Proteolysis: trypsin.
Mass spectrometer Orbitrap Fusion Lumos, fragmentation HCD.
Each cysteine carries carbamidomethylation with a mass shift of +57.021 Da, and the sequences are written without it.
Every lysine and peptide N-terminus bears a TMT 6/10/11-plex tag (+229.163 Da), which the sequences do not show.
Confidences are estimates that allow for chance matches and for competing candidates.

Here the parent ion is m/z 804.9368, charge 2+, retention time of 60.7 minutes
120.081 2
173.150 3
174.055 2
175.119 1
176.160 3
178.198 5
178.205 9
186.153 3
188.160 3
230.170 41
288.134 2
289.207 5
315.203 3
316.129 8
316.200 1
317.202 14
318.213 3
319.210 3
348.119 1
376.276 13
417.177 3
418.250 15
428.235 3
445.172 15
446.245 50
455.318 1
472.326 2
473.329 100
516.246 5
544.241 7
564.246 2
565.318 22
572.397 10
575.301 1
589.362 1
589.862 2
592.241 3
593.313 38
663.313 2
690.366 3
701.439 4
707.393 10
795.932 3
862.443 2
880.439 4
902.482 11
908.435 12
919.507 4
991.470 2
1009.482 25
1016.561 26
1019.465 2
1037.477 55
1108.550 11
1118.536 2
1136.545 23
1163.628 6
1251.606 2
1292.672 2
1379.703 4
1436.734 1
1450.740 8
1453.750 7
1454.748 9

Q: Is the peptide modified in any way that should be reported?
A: Yes. Modification(s): dioxidation on W5.

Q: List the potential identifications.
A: SEFPW(+31.99)EVPK
Confidence in the match: highly likely, 90%

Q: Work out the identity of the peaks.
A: 473.33 = y2, 1037.48 = b6, 446.25 = b2, 230.17 = whole tag, 593.31 = b3, 1016.56 = y6, 1009.48 = a6, 1136.55 = b7, 565.32 = a3, 418.25 = a2, 445.17 = PW(+31.99)E internal, 317.20 = b1, 376.28 = y1, 908.44 = b5, 902.48 = y5-NH3, 1108.55 = a7, 572.40 = y3, 316.13 = PW(+31.99) internal, 544.24 = PW(+31.99)EV internal, 1163.63 = y7, 289.21 = a1, 880.44 = a5, 701.44 = y4, 919.51 = y5, 690.37 = b4, 592.24 = EFPW(+31.99) internal, 795.93 = precursor-H2O^2+, 428.24 = b2-H2O, 288.13 = PW(+31.99)-CO internal, 1019.47 = b6-H2O, 1292.67 = y8, 120.08 = imm. F, 1118.54 = b7-H2O, 575.30 = b3-H2O, 455.32 = y2-H2O, 348.12 = W(+31.99)E internal

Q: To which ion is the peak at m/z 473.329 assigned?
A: m/z 473.329 is labelled y2, which refers to the last 2 residues (PK), charge 1+.

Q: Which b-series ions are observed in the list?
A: b1, b2, b3, b4, b5, b6 and b7.